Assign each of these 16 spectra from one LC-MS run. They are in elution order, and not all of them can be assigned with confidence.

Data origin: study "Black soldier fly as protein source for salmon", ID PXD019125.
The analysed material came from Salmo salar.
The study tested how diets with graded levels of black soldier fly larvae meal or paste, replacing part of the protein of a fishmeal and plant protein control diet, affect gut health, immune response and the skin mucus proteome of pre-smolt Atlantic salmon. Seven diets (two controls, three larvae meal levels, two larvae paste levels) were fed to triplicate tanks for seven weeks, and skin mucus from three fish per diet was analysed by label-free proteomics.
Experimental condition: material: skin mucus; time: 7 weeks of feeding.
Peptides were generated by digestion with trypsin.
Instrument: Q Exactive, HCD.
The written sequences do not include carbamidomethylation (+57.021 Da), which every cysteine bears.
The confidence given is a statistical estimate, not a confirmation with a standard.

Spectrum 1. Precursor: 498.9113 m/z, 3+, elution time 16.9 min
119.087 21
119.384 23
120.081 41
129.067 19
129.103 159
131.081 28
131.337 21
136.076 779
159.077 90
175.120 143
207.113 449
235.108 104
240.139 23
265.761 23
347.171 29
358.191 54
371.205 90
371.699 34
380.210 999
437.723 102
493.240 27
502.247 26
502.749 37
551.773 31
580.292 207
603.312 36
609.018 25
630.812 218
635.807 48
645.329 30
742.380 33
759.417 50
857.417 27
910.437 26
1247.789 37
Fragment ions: 131.081 internal TG-CO; 136.076 imm Y; 159.077 internal TG; 175.120 y1; 207.113 a2; 235.108 b2; 371.205 y6-H2O++; 371.699 y6-NH3++; 380.210 y6++; 437.723 y7++; 493.240 parent-NH3+++; 502.247 y8++; 551.773 y9++; 580.292 y10++; 630.812 y11++; 645.329 y5-NH3; 742.380 y6-NH3; 759.417 y6; 857.417 y7-NH3
ID: AYTGVEDPTTRER, 99%
Error: +0.7 ppm

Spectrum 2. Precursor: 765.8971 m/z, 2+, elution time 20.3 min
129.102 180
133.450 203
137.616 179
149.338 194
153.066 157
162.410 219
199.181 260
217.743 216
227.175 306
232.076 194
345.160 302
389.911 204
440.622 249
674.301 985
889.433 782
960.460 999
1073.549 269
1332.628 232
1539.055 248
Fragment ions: 199.181 a2; 227.175 b2; 232.076 internal AC; 345.160 internal LAC; 674.301 y6; 889.433 y8; 960.460 y9; 1073.549 y10
ID: LLACIASKPGQCGR, 90%
Error: -0.7 ppm

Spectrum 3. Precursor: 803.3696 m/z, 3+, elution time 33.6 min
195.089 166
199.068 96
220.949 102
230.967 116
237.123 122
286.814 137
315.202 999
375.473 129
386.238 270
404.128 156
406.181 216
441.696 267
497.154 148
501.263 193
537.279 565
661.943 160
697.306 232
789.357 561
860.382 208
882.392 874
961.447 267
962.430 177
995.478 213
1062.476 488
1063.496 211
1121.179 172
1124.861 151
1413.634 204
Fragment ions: 195.089 b2; 315.202 y3; 386.238 y4; 406.181 b8++; 441.696 b9++; 501.263 y5; 537.279 b6; 697.306 b7; 789.357 y7; 860.382 y8; 882.392 b9; 961.447 y9; 995.478 b10; 1062.476 y10; 1063.496 y20-NH3++; 1413.634 y13
ID: GHASALCNALSTYTTACQDAPAK, 99%
Error: -1.1 ppm

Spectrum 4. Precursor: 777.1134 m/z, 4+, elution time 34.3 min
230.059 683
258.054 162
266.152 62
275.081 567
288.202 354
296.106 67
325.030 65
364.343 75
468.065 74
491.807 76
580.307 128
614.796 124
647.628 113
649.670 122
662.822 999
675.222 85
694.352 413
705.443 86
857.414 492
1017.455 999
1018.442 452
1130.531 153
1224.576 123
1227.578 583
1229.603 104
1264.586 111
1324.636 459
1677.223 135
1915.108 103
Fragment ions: 258.054 b2-NH3; 275.081 b2; 288.202 y2; 580.307 y4; 662.822 y10++; 694.352 y5; 857.414 y6; 1017.455 y7; 1130.531 y8; 1227.578 y9; 1324.636 y10
ID: CNPSVGLICHNKDQGTPPICYNYEIR, 90%
Error: -0.7 ppm

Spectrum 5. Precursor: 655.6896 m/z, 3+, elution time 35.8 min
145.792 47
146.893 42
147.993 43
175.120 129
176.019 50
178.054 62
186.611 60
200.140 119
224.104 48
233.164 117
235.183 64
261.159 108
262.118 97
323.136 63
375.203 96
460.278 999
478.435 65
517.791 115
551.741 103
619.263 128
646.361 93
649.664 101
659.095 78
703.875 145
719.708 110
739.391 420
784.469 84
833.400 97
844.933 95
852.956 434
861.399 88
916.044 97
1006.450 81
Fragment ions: 175.120 y1; 200.140 internal AK; 233.164 a2; 261.159 b2; 262.118 internal FN; 375.203 b3; 460.278 y7++; 517.791 y8++; 703.875 y11++; 739.391 y12++; 852.956 y14++
ID: LFNLAKEDDVRQYVVR, 90%
Error: -0.5 ppm

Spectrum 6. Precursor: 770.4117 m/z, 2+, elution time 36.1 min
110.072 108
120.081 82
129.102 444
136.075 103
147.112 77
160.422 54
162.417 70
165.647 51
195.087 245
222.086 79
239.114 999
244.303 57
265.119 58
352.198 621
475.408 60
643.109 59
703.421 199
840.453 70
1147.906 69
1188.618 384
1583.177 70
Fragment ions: 110.072 imm H; 120.081 imm F; 129.102 y1-H2O; 147.112 y1; 239.114 b2; 352.198 b3; 1188.618 y11
ID: THLPGFVEQAAELK, 60%; alternatively anything else, 40%

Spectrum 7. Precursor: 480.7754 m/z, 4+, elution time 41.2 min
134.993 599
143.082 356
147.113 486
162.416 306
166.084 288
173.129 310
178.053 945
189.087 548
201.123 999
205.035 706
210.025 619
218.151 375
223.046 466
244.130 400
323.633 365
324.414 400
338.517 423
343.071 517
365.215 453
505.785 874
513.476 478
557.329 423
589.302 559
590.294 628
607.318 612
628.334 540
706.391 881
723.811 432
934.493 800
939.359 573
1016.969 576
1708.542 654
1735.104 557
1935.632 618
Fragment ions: 147.113 y1; 173.129 a2; 201.123 b2; 218.151 y2; 365.215 y3; 590.294 y5-NH3; 607.318 y5; 628.334 b6-H2O; 706.391 y6; 934.493 y8
ID: ISTDKTLVKDIVQNFAK, 90%
Error: -0.1 ppm

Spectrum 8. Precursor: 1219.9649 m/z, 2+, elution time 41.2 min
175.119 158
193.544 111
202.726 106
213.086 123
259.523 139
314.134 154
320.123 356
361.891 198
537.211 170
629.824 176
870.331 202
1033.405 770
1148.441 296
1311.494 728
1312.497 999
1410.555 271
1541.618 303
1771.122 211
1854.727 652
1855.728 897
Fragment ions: 175.119 y1; 213.086 internal PD; 314.134 internal PDT; 320.123 b3-H2O; 537.211 y4; 870.331 y7; 1033.405 y8; 1148.441 y9; 1311.494 y10; 1312.497 y10 13C; 1410.555 y11; 1541.618 y12; 1854.727 y15; 1855.728 y15 13C
ID: YSSSCPDTMVYDYTMTSCDR, 90%
Error: -0.8 ppm

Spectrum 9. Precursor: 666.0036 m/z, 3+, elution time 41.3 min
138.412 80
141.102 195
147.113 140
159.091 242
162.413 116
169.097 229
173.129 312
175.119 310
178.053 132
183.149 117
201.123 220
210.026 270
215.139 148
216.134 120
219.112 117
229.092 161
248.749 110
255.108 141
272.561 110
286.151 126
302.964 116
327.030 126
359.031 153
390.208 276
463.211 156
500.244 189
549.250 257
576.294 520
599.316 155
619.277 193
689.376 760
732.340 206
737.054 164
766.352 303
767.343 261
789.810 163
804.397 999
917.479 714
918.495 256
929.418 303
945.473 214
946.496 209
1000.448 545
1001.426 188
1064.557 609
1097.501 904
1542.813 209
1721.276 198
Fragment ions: 159.091 imm W; 175.119 y1; 286.151 y2-NH3; 463.211 y3; 576.294 y4; 689.376 y5; 804.397 y6; 917.479 y7; 1064.557 y8
ID: KWGTDESKFIDILCQR, 90%
Error: +0.3 ppm
Another precursor seems to contribute: TVNNAVVTVPAYFNDSQR (3+), giving 201.123 b2; 390.208 y3; 500.244 b5; 599.316 b6; 619.277 y5; 766.352 y6; 1000.448 y8; 1097.501 y9

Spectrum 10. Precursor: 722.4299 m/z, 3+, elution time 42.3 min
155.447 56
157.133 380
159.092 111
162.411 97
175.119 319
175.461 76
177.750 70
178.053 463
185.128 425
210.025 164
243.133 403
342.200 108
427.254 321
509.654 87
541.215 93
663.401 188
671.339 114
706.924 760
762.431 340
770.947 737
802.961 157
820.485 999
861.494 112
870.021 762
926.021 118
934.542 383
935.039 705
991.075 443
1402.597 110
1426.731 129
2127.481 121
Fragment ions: 157.133 a2; 175.119 y1; 185.128 b2; 243.133 internal LE; 342.200 internal LEV; 427.254 b4; 663.401 y12++; 706.924 y13++; 762.431 y14-NH3++; 770.947 y14++; 802.961 b16-H2O++; 820.485 y15++; 861.494 b17++; 870.021 y16++; 926.021 y17-NH3++; 934.542 y17++; 935.039 y17++ 13C; 991.075 y18++
ID: ALLEVVQSGGKNIELAVIRR, 90%
Error: -0.6 ppm

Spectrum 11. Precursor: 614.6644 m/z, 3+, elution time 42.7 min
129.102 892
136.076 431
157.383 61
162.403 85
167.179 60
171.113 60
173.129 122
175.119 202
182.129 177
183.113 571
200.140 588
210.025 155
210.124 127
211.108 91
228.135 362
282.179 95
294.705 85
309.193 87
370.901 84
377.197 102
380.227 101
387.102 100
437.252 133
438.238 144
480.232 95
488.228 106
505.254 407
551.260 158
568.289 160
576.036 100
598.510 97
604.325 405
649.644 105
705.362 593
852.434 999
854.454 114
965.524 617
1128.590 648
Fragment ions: 136.076 imm Y; 171.113 internal VA; 175.119 y1; 200.140 a2; 210.124 b2-H2O; 211.108 b2-NH3; 228.135 b2; 309.193 b3-H2O; 377.197 y3; 380.227 b4-H2O; 437.252 b5-H2O; 438.238 b5-NH3; 480.232 internal GMKY; 488.228 y4-NH3; 505.254 y4; 568.289 b6-H2O; 604.325 y5; 852.434 y7; 965.524 y8; 1128.590 y9
ID: QVVAGMKYIFTVQMAR, 99%
Error: +1.2 ppm

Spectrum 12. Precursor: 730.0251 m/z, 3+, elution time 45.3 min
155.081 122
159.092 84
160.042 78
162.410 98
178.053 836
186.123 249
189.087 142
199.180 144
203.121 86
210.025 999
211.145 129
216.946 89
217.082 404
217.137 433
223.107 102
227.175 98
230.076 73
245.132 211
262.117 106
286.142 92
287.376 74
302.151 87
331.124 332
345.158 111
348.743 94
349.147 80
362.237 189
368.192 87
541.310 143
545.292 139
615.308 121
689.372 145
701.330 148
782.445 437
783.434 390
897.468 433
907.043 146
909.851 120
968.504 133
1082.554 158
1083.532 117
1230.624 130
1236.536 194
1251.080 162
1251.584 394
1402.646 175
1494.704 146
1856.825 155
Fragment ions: 189.087 a2; 217.082 b2; 286.142 internal LGD; 331.124 b3; 345.158 internal NVM; 362.237 y3; 615.308 y11++; 701.330 y13++; 782.445 y7; 897.468 y8; 968.504 y9; 1082.554 y10
ID: TDNVMILGDFNADGSYLSKK, 90%
Error: +0.8 ppm

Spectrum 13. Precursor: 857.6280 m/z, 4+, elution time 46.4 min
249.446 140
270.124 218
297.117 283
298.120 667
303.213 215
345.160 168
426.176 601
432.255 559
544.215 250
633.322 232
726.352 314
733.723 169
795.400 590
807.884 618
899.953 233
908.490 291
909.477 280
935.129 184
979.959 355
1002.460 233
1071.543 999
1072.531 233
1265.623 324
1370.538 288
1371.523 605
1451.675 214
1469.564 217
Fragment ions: 270.124 a2; 298.120 b2; 303.213 y2; 345.160 internal CAI; 426.176 b3; 432.255 y3; 633.322 y10++; 726.352 y12++; 795.400 y6; 807.884 y13++; 899.953 y15++; 908.490 y7; 979.959 y16++; 1071.543 y8; 1265.623 y10; 1370.538 b11; 1451.675 y12
ID: (pyro)-QWQCTTHLCDGVCAIYGEGHYITFDEKR, 90%
Error: -0.8 ppm

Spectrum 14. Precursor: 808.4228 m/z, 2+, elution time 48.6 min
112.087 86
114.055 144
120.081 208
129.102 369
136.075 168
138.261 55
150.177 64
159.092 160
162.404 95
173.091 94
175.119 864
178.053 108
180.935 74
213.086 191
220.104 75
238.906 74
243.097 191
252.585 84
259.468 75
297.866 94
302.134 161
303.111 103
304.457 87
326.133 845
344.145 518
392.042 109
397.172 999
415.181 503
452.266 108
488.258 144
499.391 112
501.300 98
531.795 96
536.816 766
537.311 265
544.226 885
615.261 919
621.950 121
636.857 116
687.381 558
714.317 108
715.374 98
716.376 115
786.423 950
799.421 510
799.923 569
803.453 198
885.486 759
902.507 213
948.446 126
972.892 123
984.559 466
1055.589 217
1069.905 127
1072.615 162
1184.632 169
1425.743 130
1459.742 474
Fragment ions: 112.087 imm R-NH3; 114.055 b1; 173.091 internal TA; 175.119 y1; 243.097 b2; 302.134 internal ETA; 326.133 b3-H2O; 344.145 b3; 397.172 b4-H2O; 415.181 b4; 488.258 y4-NH3; 501.300 y9++; 536.816 y10++; 544.226 b5; 615.261 b6; 636.857 y12++; 687.381 y13++; 714.317 b7; 715.374 y6-NH3; 786.423 y7-NH3; 799.421 parent-H2O++; 799.923 parent-NH3++; 803.453 y7; 885.486 y8-NH3; 902.507 y8; 984.559 y9-NH3; 1055.589 y10-NH3; 1072.615 y10; 1184.632 y11-NH3
ID: (ac)-AETAEAVVANLSSRR, 99%
Error: -0.9 ppm

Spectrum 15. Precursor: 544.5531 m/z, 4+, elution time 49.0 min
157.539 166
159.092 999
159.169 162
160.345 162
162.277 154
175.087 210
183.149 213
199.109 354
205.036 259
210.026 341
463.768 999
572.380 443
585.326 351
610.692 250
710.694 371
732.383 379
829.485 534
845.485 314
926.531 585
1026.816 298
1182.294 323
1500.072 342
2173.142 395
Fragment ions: 159.092 imm W; 463.768 y9++; 572.380 y5; 585.326 b5; 732.383 b6; 829.485 y8; 845.485 b7; 926.531 y9
ID: KEDLVFIFWAPEGAPLKSK, 90%
Error: +2.6 ppm

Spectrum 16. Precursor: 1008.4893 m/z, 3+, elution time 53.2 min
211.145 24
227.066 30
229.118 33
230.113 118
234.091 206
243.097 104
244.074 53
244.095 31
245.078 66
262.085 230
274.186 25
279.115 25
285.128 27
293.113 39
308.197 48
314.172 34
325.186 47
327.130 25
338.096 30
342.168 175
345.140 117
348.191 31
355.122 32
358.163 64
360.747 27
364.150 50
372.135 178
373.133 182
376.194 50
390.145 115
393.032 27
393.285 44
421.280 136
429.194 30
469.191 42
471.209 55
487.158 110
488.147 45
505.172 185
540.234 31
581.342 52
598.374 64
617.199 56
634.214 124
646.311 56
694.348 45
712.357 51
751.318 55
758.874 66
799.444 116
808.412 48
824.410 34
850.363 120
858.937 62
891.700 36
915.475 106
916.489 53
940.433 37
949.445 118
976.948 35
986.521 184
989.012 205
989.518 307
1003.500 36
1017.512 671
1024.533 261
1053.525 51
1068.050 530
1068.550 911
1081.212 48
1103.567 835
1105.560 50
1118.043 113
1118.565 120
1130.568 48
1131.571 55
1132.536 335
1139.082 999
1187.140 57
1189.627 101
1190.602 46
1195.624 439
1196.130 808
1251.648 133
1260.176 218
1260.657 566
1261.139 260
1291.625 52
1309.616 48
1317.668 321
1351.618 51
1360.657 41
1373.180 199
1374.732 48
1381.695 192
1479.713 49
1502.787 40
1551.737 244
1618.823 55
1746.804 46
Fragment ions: 227.066 internal DE-H2O; 229.118 internal LD; 230.113 internal TQ; 234.091 a2; 244.074 b2-H2O; 245.078 internal DE; 262.085 b2; 274.186 y2; 314.172 internal ELA; 325.186 internal PVQ; 327.130 internal TQD-H2O; 345.140 internal TQD; 355.122 internal QDE-H2O; 358.163 internal DEL; 372.135 b3-H2O; 373.133 internal QDE; 390.145 b3; 487.158 b4-H2O; 488.147 b4-NH3; 505.172 b4; 581.342 y5-NH3; 598.374 y5; 634.214 b5; 758.874 y14++; 799.444 y8; 808.412 y15++; 858.937 y16++; 915.475 y17++; 989.012 y18++; 989.518 y18++ 13C; 1017.512 y10; 1024.533 y19++; 1068.050 y20++; 1068.550 y20++ 13C; 1103.567 y21++; 1130.568 y22-NH3++; 1132.536 y11; 1139.082 y22++; 1195.624 y23++; 1196.130 y23++ 13C; 1251.648 y24-NH3++; 1317.668 y25++; 1360.657 y13; 1373.180 y26-NH3++; 1381.695 y26++
ID: CTQDELAASAFLTVRLDDSMGGSPVQVR, 99%
Error: -0.9 ppm